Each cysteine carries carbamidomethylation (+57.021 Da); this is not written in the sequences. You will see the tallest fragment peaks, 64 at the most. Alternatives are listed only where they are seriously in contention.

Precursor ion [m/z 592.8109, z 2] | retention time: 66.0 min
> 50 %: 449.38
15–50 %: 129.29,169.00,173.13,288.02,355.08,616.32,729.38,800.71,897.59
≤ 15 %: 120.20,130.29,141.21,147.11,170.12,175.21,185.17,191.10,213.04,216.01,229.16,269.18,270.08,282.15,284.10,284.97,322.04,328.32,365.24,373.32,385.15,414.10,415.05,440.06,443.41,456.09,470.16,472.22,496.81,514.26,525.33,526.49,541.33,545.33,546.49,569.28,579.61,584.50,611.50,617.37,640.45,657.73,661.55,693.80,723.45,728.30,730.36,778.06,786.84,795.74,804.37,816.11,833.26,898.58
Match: DGDPALAGDLLK, 99%
Modifications: none
Matched intensity: 58%
Cleavages seen: 8 of 11
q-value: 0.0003
Protein's organism: Methylorubrum extorquens
Stretches of unproven order: D1-G2, G8-D9
Assigned peaks: 147.11 is y1, 173.13 is b2, 270.08 is b3-H2O, 288.02 is b3, 355.08 is y3-H2O, 373.32 is y3, 385.15 is b4, 449.38 is y9(2+), 456.09 is b5, 470.16 is y4-H2O, 545.33 is y5, 546.49 is y5 isotope, 569.28 is b6, 616.32 is y6, 617.37 is y6 isotope, 640.45 is b7, 729.38 is y7, 730.36 is y7 isotope, 800.71 is y8, 897.59 is y9, 898.58 is y9 isotope

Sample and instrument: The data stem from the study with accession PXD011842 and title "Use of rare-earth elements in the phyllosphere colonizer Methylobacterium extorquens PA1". The sample comes from Methylorubrum extorquens PA1. Sample conditions: strain: PA1; material: bacterial cells. Protease used: trypsin. The instrument in this experiment was Orbitrap Fusion; ions were fragmented by HCD. Low-resolution MS/MS; allow 0.5 m/z on fragment masses.